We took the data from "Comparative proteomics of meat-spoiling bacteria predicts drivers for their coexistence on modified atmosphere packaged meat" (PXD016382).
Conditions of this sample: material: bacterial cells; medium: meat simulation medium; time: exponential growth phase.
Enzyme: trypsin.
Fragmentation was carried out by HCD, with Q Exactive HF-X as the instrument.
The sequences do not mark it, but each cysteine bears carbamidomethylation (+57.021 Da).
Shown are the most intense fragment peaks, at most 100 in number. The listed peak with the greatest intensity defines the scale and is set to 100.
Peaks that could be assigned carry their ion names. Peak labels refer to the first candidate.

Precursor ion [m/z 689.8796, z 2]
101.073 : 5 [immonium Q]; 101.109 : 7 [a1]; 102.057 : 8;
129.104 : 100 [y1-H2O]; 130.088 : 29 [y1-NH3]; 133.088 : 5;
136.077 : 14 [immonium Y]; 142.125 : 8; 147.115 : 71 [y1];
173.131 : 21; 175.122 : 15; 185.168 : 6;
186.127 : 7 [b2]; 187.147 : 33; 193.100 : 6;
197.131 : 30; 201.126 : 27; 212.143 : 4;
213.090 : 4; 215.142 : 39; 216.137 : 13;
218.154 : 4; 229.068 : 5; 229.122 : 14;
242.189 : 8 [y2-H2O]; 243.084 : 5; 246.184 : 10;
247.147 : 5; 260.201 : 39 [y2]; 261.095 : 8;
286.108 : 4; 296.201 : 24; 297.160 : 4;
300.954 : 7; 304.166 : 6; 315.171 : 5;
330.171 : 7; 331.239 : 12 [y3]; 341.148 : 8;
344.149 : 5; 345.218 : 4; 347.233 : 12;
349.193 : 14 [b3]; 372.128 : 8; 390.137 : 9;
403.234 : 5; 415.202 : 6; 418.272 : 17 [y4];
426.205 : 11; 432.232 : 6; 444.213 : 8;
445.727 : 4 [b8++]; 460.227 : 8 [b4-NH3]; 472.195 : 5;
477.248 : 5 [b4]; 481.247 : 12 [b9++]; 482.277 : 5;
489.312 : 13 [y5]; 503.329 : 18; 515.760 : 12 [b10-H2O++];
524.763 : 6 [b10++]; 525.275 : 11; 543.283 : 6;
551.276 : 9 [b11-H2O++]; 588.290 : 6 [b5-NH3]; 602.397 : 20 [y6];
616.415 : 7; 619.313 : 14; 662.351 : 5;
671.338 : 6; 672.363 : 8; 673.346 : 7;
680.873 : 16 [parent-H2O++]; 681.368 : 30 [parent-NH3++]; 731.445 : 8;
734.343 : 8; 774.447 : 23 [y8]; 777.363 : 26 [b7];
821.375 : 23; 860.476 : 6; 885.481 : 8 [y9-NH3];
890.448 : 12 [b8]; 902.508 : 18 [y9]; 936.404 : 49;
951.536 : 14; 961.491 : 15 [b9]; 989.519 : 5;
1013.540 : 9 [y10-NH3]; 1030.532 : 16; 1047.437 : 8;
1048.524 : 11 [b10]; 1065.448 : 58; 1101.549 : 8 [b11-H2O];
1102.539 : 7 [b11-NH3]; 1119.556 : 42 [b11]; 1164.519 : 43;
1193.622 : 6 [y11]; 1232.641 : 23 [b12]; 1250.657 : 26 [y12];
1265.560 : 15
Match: KGYQQGDIASALK, probability 0.99
Mods: none; Explained intensity: 48%; Bonds covered: 11 of 12; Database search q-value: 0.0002; Residues whose order the peaks leave open: G6-D7
Looks chimeric with: ITVEDSDSEVER, 2+, precursor 689.83. Ions: 175.122 -> y1, 215.142 -> b2, 304.166 -> y2, 403.234 -> y3, 619.313 -> y5, 734.343 -> y6, 821.375 -> y7, 936.404 -> y8, 1065.448 -> y9, 1164.519 -> y10, 1265.560 -> y11